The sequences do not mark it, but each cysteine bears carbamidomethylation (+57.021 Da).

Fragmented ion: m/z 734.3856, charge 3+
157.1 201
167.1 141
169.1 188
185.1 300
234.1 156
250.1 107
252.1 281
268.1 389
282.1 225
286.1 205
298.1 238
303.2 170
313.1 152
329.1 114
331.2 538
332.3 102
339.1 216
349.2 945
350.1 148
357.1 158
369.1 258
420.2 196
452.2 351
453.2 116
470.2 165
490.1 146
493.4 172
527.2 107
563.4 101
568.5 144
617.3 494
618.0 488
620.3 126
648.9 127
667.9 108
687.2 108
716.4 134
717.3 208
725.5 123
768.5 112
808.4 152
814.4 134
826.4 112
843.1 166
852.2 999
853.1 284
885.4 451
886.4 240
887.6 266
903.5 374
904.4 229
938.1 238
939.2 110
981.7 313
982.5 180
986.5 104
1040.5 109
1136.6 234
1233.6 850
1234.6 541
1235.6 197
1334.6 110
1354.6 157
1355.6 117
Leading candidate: AAPSTAPAEATPPK(+8)PGEAEAPPK(+8) [99%]
Modifications: a heavy SILAC label on K14 and a heavy SILAC label on K23
Formula: C84[13C]12H153N21[15N]4O33
Calculated mass: 2200.1347 Da
Precursor error: +0.1 ppm
Explained intensity: 54%
Backbone bonds with an ion: 13 of 22
Protein match: BAG family molecular chaperone regulator 3 (BAG3, O95817)
Location: 396-418
Stretches of unproven order: P7-A10, P13-K14, P15-E17, A18-E19, P22-K23
Annotation:
  252.1 y2
  349.2 y3
  420.2 y4
  620.3 y6
  903.5 y9
  452.2 y9(2+)
  1136.6 y11
  1233.6 y12
  617.3 y12(2+)
  1334.6 y13
  667.9 y13(2+)
  852.2 y17(2+)
  887.6 y18(2+)
  938.1 y19(2+)
  981.7 y20(2+)
  687.2 y21(3+)
  234.1 y2-H2O
  331.2 y3-H2O
  885.4 y9-H2O
  843.1 y17-H2O(2+)
  568.5 y17(3+) or y11(2+)
  350.1 y3 M+1
  904.4 y9 M+1
  1234.6 y12 M+1

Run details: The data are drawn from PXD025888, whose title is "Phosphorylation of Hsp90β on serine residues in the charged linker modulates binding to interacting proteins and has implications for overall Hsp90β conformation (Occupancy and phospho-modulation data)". Origin (species): Homo sapiens. Analysis was carried out on Orbitrap Fusion. Expect fragment mass errors of up to 0.5 m/z.